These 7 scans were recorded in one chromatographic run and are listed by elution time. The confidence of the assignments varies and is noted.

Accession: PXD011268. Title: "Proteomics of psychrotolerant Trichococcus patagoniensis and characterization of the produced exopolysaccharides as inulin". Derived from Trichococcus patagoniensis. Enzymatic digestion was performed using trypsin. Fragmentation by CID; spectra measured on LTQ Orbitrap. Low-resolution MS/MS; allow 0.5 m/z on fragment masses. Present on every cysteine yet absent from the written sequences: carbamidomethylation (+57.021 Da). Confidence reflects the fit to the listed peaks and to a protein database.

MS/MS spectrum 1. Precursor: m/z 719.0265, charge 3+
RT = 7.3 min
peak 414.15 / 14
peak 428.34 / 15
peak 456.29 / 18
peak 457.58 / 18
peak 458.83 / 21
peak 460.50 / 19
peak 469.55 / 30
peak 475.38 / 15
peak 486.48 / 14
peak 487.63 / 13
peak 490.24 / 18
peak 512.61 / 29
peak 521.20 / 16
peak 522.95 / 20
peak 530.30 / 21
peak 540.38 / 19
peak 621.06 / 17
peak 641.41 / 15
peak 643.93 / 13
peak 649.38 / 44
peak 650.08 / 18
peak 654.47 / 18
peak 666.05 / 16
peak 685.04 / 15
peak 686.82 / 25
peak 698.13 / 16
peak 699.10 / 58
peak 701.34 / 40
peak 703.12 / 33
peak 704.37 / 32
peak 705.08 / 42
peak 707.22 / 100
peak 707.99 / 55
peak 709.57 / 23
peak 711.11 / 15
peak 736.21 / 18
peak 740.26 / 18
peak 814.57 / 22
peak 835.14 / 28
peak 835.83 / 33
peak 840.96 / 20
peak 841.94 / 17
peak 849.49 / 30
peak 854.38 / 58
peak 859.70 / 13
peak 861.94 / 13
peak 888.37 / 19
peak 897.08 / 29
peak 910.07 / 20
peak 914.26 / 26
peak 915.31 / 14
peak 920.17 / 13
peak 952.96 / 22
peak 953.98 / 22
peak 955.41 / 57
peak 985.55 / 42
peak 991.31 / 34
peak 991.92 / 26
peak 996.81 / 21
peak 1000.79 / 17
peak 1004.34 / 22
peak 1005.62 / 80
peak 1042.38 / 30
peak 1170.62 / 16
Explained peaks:
854.38: b8
955.41: b9
985.55: y9
1042.38: b10
835.14: y16²⁺
914.26: y8
686.82: y13²⁺
650.08: b13²⁺
1170.62: b11
915.31: y8 iso1
Ranking:
- N(deam)TNRPAQATSQAGQNRPNTK 0.35
- NTNRPAQ(deam)ATSQAGQNRPNTK 0.35
- NTNRPAQATSQAGQNRPNTK selected as M+1 0.15
- NTN(deam)RPAQATSQAGQNRPNTK 0.10

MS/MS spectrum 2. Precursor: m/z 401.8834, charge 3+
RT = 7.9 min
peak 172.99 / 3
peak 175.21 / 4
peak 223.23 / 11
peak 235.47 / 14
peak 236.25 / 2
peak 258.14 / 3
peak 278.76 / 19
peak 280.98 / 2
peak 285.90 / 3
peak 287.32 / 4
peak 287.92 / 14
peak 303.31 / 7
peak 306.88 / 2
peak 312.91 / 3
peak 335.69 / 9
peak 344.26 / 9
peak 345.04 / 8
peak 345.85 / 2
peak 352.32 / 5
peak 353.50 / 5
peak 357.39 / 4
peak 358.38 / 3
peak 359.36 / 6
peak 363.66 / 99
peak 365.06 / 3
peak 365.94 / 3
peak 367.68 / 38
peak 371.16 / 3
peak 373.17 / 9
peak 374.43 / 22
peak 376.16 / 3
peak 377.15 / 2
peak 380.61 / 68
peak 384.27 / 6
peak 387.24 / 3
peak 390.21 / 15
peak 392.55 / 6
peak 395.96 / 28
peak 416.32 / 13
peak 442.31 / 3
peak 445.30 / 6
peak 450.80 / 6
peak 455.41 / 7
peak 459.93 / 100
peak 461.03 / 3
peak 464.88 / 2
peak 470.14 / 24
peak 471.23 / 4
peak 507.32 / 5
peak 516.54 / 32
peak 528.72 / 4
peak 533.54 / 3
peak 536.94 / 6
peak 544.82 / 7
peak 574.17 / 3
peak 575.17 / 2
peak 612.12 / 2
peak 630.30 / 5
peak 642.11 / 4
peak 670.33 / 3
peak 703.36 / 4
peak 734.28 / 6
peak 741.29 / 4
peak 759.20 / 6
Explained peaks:
459.93: y8²⁺
363.66: y10³⁺
380.61: b7²⁺
516.54: y9²⁺
395.96: parent-H2O³⁺
374.43: y3
278.76: y5-H2O²⁺
287.92: y5²⁺
235.47: y6³⁺
223.23: y4²⁺
373.17: b4
303.31: y2
445.30: y4
630.30: b6
175.21: y1
703.36: y6
172.99: b2
Ranking:
- N(deam)GLSKEEAAKR 0.99

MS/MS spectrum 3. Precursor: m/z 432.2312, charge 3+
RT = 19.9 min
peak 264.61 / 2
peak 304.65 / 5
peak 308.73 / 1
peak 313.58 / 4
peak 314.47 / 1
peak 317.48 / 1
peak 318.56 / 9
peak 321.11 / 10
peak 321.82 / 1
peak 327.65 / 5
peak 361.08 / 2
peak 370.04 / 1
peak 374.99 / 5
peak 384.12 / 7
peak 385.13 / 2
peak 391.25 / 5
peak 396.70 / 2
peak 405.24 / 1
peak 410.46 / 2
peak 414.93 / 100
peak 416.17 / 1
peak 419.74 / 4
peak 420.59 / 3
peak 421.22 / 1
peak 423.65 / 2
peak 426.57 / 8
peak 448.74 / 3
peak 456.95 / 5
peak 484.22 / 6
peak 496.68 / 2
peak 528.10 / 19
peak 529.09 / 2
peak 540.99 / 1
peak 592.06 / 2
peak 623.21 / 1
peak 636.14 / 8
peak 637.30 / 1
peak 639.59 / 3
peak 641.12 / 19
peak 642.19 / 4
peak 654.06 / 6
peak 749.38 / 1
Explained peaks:
528.10: y4
641.12: y5
321.11: y5²⁺
318.56: b6-H2O²⁺
384.12: b7²⁺
654.06: b6
327.65: b6²⁺
456.95: y3
642.19: y5 iso1
264.61: y4²⁺
529.09: y4 iso1
Ranking:
- EKLSPVLAM(diox)M(ox)K 0.35
- anything else 0.65

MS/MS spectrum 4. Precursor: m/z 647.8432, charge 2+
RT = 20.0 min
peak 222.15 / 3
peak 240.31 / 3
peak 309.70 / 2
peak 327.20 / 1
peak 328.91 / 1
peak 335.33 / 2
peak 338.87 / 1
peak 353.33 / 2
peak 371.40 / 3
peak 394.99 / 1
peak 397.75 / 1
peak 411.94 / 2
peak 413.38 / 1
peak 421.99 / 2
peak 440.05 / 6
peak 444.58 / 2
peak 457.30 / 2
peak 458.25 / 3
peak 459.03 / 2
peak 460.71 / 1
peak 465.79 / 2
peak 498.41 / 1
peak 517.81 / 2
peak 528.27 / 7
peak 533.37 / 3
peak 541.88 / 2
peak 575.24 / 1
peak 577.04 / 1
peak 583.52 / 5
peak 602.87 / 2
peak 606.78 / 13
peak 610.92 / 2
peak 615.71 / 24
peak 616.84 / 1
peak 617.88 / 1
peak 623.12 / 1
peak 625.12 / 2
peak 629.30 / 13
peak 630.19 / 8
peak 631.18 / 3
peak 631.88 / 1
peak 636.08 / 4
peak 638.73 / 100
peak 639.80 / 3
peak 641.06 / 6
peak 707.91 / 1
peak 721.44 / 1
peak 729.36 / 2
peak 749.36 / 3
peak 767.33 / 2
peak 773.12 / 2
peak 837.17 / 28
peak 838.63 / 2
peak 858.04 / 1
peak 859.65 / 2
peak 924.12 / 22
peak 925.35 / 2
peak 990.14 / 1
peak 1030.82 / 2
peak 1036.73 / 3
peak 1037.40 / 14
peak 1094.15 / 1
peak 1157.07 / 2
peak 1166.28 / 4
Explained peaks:
638.73: parent-H2O²⁺
837.17: y7
924.12: y8
1037.40: y9
528.27: y4
641.06: y5
583.52: y10²⁺
636.08: b6-H2O
458.25: b4
749.36: b7-H2O
838.63: b8
767.33: b7
Ranking:
- EKLSPVLAM(ox)M(diox)K 0.90

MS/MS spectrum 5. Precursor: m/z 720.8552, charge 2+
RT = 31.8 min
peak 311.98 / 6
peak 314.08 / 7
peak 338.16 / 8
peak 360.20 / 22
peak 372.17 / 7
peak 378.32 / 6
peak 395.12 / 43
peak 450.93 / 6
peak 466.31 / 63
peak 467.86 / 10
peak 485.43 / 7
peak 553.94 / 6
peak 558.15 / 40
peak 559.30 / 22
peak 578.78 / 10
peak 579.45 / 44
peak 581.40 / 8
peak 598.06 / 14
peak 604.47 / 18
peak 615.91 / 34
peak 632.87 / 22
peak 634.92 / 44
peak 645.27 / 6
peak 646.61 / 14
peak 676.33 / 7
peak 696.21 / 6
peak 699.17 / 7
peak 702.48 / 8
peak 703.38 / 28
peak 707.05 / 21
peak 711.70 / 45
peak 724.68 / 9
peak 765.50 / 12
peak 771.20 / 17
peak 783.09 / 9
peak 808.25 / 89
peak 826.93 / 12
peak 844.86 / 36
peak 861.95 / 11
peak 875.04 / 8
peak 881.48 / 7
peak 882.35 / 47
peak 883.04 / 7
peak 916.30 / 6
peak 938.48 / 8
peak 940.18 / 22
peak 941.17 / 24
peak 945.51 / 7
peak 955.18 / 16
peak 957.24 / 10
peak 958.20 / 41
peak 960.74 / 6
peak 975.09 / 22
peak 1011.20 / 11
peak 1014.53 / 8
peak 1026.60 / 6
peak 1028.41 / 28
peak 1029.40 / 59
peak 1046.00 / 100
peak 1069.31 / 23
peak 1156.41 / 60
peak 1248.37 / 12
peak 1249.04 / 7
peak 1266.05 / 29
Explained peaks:
808.25: y7
466.31: y4
1156.41: y10
1029.40: b10-NH3
711.70: parent-H2O²⁺
579.45: y5
395.12: y3
1028.41: b10-H2O
1069.31: y9
707.05: y6
955.18: y8
1248.37: b12-H2O
957.24: b9-H2O
578.78: y10²⁺
938.48: y8-NH3
338.16: y2
372.17: b4
Ranking:
- GNISNFTQLAGM(diox)R 0.85
- anything else 0.15

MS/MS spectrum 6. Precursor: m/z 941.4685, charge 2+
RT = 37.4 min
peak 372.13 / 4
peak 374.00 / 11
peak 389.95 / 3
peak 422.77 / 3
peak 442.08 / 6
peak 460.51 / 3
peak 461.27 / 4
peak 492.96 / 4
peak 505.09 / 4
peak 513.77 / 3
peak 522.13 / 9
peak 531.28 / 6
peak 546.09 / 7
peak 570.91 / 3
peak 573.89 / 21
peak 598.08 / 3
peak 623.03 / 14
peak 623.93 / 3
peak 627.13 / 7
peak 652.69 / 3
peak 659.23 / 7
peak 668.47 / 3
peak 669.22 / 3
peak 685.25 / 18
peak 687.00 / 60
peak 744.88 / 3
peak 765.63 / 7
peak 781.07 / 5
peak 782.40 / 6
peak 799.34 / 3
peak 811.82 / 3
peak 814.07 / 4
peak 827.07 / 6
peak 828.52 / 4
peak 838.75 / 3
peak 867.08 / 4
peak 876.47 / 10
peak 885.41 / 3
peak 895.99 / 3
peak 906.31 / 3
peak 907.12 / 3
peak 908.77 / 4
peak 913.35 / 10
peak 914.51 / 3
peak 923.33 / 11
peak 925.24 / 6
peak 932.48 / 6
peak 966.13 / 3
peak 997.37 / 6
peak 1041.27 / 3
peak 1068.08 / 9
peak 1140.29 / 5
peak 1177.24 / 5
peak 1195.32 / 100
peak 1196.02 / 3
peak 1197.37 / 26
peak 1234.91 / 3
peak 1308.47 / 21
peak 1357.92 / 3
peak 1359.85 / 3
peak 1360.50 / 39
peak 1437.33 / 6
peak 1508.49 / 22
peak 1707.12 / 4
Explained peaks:
1195.32: y11
687.00: b6
1360.50: b13
1197.37: b12
1508.49: y14
573.89: b5
1308.47: y12
685.25: y5
923.33: b9-NH3
374.00: b3
522.13: y4
1068.08: b11
546.09: a5
659.23: a6
1437.33: y13
997.37: b10
925.24: y8-NH3
1177.24: y11-H2O
867.08: y7-H2O
505.09: y4-NH3
814.07: y6
1041.27: y9
598.08: y11²⁺
Ranking:
- M(ox)LIAELPGVGAEYPM(diox)SR 0.85
- anything else 0.15

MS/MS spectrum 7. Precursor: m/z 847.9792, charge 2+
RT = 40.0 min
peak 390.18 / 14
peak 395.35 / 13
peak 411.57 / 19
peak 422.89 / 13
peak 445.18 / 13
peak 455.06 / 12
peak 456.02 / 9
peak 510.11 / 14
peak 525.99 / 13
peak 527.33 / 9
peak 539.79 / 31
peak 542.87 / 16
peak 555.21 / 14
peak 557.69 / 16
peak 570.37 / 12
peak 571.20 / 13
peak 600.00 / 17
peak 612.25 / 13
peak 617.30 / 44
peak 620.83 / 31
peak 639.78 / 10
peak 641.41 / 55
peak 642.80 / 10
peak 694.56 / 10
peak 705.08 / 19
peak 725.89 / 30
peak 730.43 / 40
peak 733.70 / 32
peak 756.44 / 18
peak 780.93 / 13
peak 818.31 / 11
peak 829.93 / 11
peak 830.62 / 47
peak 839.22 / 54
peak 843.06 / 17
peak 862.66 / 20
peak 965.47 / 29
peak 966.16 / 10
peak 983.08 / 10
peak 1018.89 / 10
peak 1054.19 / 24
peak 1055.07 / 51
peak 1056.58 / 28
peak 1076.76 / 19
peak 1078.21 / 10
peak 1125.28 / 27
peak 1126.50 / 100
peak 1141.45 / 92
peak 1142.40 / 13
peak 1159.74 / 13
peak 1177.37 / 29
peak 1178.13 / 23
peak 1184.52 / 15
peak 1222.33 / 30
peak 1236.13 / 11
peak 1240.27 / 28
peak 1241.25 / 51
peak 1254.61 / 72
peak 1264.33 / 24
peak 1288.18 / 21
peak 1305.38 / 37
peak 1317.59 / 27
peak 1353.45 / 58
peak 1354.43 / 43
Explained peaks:
1353.45: y12
617.30: y5
1354.43: y12 iso1
730.43: y6
1305.38: b12
620.83: y11²⁺
1177.37: b11
1240.27: y11
1125.28: y10
1054.19: y9
600.00: y5-NH3
843.06: y7
390.18: y3
455.06: b4
1078.21: b10
Ranking:
- LLDLN(deam)APNIIVQNEK 0.98